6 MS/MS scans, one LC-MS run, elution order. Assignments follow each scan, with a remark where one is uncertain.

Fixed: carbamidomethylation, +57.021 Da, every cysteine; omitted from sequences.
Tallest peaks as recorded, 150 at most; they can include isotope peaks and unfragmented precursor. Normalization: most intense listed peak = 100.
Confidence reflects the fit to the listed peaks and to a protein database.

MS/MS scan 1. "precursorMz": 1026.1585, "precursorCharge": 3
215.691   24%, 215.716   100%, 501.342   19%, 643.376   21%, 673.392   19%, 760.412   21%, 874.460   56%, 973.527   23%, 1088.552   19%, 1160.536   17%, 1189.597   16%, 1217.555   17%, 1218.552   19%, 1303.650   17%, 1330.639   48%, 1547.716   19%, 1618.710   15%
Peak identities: 501.342: y4, 673.392: y6, 760.412: y7, 874.460: y8, 973.527: y9, 1088.552: y10, 1189.597: y11, 1303.650: y12, 1547.716: y14, 643.376: b6, 1160.536: b11, 1217.555: b12, 1330.639: b13, 1218.552: b12 isotope
Candidate peptides: {"KSNVTISAEDDGIQAEDNTDVNSGDIQIK": 0.90}
Calculated mass: 3075.4480 Da
Source protein: Carbohydrate-binding domain-containing protein (IGS65_007965, A0AAX1K1I4)
Precursor neutral mass: 3075.454 Da

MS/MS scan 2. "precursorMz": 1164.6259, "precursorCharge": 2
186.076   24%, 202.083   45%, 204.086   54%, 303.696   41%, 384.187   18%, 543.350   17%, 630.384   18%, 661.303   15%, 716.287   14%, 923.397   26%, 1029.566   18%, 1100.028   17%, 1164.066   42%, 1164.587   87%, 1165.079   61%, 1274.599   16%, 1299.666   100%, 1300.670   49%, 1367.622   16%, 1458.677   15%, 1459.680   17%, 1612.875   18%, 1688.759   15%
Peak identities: 543.350: y5, 630.384: y6, 1299.666: y12, 1612.875: y15, 1029.566: b11, 1300.670: y12 isotope
Candidate peptides: {"AGKPGASFLSIPQDITDSPVTVK": 0.60}
Precursor neutral mass: 2327.237 Da

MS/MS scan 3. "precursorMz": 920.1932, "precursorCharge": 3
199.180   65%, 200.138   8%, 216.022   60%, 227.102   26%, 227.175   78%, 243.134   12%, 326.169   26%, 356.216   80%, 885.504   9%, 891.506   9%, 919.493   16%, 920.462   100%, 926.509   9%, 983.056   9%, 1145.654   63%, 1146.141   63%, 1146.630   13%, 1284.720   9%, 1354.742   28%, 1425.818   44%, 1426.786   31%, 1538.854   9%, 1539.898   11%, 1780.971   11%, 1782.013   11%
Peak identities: 885.504: y8, 1354.742: y13, 1425.818: y14, 1538.854: y15, 1780.971: y17, 926.509: y18^2+, 983.056: y19^2+, 1145.654: y22^2+, 227.175: b2, 356.216: b3, 199.180: a2, 227.102: internal PE, 243.134: internal IE, 326.169: internal PEV
Candidate peptides: {"IIELPEVLANQIAAGEVIERPASVVK": 0.90}
Calculated mass: 2757.5640 Da
Source protein: DNA mismatch repair protein MutL (mutL, Q8DRX0)
Precursor neutral mass: 2757.558 Da

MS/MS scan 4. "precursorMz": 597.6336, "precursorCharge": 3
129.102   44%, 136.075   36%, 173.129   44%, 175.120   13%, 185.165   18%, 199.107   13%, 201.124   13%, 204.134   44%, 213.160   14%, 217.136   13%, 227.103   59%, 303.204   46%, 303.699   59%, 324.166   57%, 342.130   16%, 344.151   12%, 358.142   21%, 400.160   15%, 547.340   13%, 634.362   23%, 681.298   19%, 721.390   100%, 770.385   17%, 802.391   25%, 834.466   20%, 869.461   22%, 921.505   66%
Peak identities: 204.134: y2, 303.204: y3, 634.362: y6, 721.390: y7, 834.466: y8, 921.505: y9, 400.160: b5, 129.102: y1-H2O, 358.142: internal MPE
Candidate peptides: {"GGPGMPEMLSLSSMIVGK": 0.90}
Calculated mass: 1789.8776 Da
Source protein: Dihydroxy-acid dehydratase (ilvD, Q8DRT7)
Precursor neutral mass: 1789.879 Da

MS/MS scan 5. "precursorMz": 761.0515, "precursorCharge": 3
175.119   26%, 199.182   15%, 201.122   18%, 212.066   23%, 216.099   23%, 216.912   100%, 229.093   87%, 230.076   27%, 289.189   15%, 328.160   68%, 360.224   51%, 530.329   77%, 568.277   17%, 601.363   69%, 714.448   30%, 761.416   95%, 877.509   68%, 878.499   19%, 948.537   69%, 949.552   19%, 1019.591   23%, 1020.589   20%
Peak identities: 289.189: y3, 360.224: y4, 530.329: y6, 601.363: y7, 714.448: y8, 877.509: y9, 948.537: y10, 1019.591: y11, 229.093: b2, 328.160: b3, 201.122: y2-NH3, 212.066: b2-NH3, 568.277: b6-NH3, 230.076: internal DN, 1020.589: y11 isotope
Candidate peptides: {"NNVASVTFADNEAAYLAGIAAAK": 0.90}
Calculated mass: 2280.1386 Da
Source protein: BMP family protein (lpp, Q4U3W7)
Precursor neutral mass: 2280.133 Da

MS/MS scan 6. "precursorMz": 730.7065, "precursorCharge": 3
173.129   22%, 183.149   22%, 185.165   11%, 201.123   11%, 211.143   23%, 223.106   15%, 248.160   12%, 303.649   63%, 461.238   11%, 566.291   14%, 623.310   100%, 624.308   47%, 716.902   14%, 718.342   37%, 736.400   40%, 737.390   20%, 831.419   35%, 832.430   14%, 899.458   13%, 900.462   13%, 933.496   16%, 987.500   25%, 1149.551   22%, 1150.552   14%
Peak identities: 248.160: y2, 566.291: y5, 623.310: y6, 736.400: y7, 899.458: y8, 1149.551: y10, 718.342: b7, 831.419: b8, 303.649: y6-NH3^2+, 183.149: internal IP-CO, 211.143: internal IP, 461.238: internal PLYS, 832.430: b8 isotope, 900.462: y8 isotope, 1150.552: y10 isotope
Candidate peptides: {"AAADFLEIPLYSYLGGFNTK": 0.90}
Calculated mass: 2189.1045 Da
Source protein: Enolase (eno, Q8DTS9)
Precursor neutral mass: 2189.098 Da

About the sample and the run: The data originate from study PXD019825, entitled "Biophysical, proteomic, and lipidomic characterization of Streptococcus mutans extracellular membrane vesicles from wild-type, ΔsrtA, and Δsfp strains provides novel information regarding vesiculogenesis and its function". Taxon: Streptococcus mutans serotype C. The sample: material: cytoplasmic membrane; medium: Terleckyj defined medium; genotype: srtA deletion. Digestion was done with trypsin. The peptides were measured on Q Exactive HF.